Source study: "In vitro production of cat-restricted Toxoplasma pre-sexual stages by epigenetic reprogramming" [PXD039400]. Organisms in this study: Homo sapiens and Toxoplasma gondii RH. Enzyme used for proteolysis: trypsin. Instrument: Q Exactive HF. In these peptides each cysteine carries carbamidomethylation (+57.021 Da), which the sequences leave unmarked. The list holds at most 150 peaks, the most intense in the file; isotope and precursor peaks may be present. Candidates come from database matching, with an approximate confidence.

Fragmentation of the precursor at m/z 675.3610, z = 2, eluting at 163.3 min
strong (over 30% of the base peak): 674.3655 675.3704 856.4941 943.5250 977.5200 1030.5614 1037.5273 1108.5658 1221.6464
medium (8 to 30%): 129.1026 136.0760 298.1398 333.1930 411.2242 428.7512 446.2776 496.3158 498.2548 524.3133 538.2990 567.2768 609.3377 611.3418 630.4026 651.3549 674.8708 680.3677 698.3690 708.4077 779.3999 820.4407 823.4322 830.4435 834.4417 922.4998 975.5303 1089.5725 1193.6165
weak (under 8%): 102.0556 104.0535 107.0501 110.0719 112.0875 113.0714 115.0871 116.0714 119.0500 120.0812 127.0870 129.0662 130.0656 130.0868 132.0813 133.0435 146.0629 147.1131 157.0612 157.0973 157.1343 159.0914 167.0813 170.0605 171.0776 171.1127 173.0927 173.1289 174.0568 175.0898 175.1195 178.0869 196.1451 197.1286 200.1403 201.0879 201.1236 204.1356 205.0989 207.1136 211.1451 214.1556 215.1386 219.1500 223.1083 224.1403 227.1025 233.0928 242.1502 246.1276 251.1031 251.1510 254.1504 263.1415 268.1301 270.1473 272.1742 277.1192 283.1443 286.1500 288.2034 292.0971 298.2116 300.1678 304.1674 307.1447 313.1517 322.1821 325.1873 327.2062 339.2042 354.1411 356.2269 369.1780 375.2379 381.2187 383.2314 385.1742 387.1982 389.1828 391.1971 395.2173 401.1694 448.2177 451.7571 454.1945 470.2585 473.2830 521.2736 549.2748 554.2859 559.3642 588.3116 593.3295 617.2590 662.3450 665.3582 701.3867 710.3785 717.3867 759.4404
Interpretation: GVYSSPEALLWK
Match probability: 99%
Modifications: none | Theoretical neutral mass: 1348.7027 Da | Precursor mass error: +3.5 ppm | Share of listed intensity explained: 35% | Backbone bonds with an ion: 10 of 11 | Neutral mass: 1348.707 Da
Explained peaks: 147.1131 y1, 333.1930 y2, 446.2776 y3, 559.3642 y4, 630.4026 y5, 759.4404 y6, 856.4941 y7, 428.7512 y7++, 943.5250 y8, 1030.5614 y9, 1193.6165 y10, 157.0973 b2, 130.0868 y1-NH3, 588.3116 y10-H2O++, 389.1828 b4-H2O, 129.1026 a2, 298.1398 int PEA, 298.2116 int ALL, 385.1742 int SPEA, 401.1694 int SSPE, 411.2242 int PEAL, 102.0556 imm. E, 136.0760 imm. Y, 159.0914 imm. W